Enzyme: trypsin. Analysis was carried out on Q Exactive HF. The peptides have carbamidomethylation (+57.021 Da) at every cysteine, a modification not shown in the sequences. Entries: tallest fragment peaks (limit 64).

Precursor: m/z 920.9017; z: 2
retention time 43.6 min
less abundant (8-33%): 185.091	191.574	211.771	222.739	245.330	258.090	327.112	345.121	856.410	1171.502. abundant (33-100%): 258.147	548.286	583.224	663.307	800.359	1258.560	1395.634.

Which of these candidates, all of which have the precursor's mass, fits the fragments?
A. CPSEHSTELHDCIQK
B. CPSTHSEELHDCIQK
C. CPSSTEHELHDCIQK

The answer is B.

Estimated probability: 99%
Ion assignments: {"185.091": "internal PS", "258.090": "b2", "258.147": "y2-NH3", "327.112": "b3-H2O", "345.121": "b3", "548.286": "y4", "583.224": "b5", "663.307": "y5", "800.359": "y6", "1258.560": "y10", "1395.634": "y11"}